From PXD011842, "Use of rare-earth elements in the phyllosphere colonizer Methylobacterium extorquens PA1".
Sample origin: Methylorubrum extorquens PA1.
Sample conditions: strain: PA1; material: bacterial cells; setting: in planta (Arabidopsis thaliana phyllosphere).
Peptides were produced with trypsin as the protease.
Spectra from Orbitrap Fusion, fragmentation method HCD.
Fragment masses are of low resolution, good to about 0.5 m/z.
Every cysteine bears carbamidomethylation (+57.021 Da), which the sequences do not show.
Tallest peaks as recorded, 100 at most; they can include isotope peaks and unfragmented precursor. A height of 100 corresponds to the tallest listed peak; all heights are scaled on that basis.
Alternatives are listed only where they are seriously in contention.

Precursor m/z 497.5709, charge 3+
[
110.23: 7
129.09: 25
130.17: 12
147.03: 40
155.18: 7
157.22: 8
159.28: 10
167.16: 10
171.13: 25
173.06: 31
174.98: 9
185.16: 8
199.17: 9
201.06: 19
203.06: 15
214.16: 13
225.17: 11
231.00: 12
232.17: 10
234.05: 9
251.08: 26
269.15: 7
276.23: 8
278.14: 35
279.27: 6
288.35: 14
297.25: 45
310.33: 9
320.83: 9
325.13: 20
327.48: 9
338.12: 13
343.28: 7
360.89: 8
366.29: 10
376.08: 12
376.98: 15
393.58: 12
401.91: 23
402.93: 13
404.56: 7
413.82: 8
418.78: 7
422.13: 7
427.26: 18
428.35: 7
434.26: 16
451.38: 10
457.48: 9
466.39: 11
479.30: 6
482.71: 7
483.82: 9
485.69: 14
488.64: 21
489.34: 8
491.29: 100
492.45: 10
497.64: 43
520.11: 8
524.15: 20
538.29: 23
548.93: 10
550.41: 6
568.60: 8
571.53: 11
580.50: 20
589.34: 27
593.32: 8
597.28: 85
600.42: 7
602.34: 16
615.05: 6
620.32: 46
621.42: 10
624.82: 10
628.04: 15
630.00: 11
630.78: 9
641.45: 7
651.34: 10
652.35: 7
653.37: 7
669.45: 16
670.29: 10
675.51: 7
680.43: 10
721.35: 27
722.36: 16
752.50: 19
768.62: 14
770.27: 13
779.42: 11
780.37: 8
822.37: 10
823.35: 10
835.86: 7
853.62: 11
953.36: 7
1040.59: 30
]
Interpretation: AEIHSMTTEGGVMK
Probability correct: 0.99
Theoretical neutral mass: 1489.6905 Da; Error: +0.2 ppm; Cleavages seen: 11 of 13; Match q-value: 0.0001; Source protein: DUF1775 domain-containing protein (KEC54_08050, A0AAX3WMQ2); Protein's organism: Methylorubrum extorquens; Observed mass: 1489.691 Da
Fragment assignments: 147.03 is y1, 278.14 is y2, 434.26 is y4, 491.29 is y5, 620.32 is y6, 721.35 is y7, 822.37 is y8, 953.36 is y9, 1040.59 is y10, 589.34 is y11^2, 201.06 is b2, 538.29 is b5, 770.27 is b7, 129.09 is y1-H2O, 602.34 is y6-H2O, 651.34 is b6-H2O, 548.93 is b11-H2O^2, 173.06 is a2, 110.23 is imm H, 492.45 is y5 iso1, 621.42 is y6 iso1, 722.36 is y7 iso1